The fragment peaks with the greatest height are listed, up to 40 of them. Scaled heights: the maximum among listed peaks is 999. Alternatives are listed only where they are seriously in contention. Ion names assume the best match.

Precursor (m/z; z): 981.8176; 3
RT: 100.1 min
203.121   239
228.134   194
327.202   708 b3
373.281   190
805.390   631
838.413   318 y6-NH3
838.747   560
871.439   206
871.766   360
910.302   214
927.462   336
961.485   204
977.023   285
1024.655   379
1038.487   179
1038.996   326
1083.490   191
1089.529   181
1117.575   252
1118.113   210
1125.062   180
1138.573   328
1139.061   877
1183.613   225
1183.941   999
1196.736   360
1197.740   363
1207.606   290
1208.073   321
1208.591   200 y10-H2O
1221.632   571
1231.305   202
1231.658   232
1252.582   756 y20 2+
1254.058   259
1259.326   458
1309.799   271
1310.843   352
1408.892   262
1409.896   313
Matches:
#1 VVQLPEIMWDQYTNSLGNFEREFK (confidence 60%)
Observed mass: 2942.431 Da

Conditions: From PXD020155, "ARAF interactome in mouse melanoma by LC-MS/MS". The sample originates from Mus musculus. Experimental condition: strain: NRAS-mutated mouse melanoma cells; material: cultured melanoma cells; medium: HAM F-12 with 10% fetal bovine serum; extract: anti-ARAF immunoprecipitation, on-bead tryptic digest. Peptides were generated by digestion with trypsin. Mass spectrometer: Q Exactive HF-X. Fragmentation method: HCD.